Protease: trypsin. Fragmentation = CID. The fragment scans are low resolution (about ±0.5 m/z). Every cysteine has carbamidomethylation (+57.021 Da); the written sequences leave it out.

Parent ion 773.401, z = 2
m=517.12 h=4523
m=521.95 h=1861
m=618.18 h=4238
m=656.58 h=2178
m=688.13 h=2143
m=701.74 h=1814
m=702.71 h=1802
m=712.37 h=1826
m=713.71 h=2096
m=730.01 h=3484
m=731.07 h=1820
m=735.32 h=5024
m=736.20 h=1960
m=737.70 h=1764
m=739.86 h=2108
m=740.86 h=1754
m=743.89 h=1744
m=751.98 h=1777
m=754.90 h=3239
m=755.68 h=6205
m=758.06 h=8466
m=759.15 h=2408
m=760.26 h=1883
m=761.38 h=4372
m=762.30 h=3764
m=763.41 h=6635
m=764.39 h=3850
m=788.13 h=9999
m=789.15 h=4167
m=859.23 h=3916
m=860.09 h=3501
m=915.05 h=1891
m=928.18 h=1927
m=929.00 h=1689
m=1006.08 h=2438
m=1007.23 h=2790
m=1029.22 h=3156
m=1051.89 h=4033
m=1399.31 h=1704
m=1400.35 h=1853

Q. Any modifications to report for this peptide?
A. No modifications to list.

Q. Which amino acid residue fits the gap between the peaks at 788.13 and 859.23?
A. Spacing 71.10 -> alanine (A), residue mass 71.04.

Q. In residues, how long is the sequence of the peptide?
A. 14 amino acid residues.

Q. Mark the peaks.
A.
mz,ion
517.12,y4
521.95,b5-H2O
618.18,y5
656.58,y12++
758.06,b7
759.15,b7 isotope
788.13,y7
789.15,y7 isotope
859.23,y8
928.18,b9
1006.08,y9
1029.22,b10
1399.31,b13
1400.35,b13 isotope

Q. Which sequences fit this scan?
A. SFFSAFAGLTEQIK
Chance of being right: 99%
Competing matches: -